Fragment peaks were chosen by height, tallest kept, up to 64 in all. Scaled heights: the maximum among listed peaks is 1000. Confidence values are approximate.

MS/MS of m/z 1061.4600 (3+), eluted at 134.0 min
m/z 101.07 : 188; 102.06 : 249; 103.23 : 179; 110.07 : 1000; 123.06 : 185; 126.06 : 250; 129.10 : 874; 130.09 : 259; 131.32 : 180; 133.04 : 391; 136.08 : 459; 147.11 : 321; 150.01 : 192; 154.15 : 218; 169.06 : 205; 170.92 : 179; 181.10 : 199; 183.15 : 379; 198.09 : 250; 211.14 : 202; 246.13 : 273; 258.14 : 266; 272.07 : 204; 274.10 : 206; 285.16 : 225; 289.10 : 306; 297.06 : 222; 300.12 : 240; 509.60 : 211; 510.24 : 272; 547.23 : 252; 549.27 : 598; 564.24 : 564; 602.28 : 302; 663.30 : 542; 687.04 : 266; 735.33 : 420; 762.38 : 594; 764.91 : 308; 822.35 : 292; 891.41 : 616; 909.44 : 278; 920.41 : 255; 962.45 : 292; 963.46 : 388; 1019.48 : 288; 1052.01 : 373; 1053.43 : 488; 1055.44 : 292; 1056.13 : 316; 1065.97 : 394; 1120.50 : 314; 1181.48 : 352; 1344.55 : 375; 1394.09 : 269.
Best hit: ERYDVVEAGTTC[Carbamidomethyl]SIEQYQC[Carbamidomethyl]ASGEC[Carbamidomethyl]IEK
Conf.: 0.99
Could also be: nothing close
Mods: carbamidomethylation on C12, carbamidomethylation on C19 and carbamidomethylation on C24; Mass error: -1.8 ppm; Matched intensity: 54%; Cleavages seen: 13 of 26; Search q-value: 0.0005; Precursor neutral mass: 3181.358 Da
Peak assignments: imm. Q 101.07 | a1 102.06 | y1-H2O 129.10 | y1-NH3 130.09 | imm. C(cam) 133.04 | imm. Y 136.08 | y1 147.11 | y2-H2O 258.14 | internal-SGE 274.10 | internal-QC[Carbamidomethyl] 289.10 | b9^2+ 510.24 | y4 549.27 | b4 564.24 | b11-H2O^2+ 602.28 | b5 663.30 | y6 735.33 | b6 762.38 | y7 822.35 | b7 891.41 | b8 962.45 | b9 1019.48 | y9 1053.43 | p-H2O^3+ 1055.44 | y10 1181.48 | y11 1344.55

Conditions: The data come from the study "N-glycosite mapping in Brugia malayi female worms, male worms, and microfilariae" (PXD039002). Sample from Brugia malayi. Sample details: material: whole worms; time: adult male; treatment: PNGase F deglycosylation in 18O water; extract: total tryptic peptides (no enrichment). enzyme=trypsin. MS/MS acquired on Q Exactive.